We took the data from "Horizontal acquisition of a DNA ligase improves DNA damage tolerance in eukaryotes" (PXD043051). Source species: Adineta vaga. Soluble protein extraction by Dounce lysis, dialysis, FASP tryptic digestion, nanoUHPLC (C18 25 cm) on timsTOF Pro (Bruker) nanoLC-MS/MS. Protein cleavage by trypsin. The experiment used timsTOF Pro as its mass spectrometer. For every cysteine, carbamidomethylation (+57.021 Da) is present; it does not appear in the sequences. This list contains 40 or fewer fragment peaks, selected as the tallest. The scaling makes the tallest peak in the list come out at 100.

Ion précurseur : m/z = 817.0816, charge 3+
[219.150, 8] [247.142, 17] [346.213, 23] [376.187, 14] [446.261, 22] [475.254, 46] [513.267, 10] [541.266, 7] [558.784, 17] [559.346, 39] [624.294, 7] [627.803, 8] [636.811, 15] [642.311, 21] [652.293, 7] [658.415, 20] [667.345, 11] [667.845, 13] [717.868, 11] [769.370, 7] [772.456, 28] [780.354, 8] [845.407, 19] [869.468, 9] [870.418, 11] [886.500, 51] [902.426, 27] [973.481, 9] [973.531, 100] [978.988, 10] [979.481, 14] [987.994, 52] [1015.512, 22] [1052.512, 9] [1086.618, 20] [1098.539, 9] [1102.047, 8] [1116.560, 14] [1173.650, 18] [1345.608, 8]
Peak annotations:
446.261: y4
559.346: y5 +L
658.415: y6 +V
772.456: y7 +N
886.500: y8 +N
973.531: y9 +S
1086.618: y10 +L
1173.650: y11 +S
667.345: y12^2 +C
717.868: y13^2 +T
987.994: y19^2
1052.512: y20^2 +E
1102.047: y21^2 +V
247.142: b2 +VF
346.213: b3 +V
475.254: b4 +E
845.407: b8
902.426: b9 +G
1015.512: b10 +L
1116.560: b11 +T
869.468: y8-NH3
978.988: y19-H2O^2
979.481: y19-NH3^2
1098.539: b11-H2O
1345.608: b13-H2O
219.150: a2
376.187: internal FVE
541.266: internal PDGTGL
667.845: y12^2 iso1
Sequences that fit:
- VFVEPDGTGLTCSLSNNVLDAIK - secure, 99%
Modifications: only the fixed ones
Theoretical neutral mass: 2448.2206 Da
Backbone bonds with an ion: 15 of 22
Protein: Peroxiredoxin-5 (XAT740_LOCUS26756, A0A815ANZ9)
Precursor neutral mass: 2448.223 Da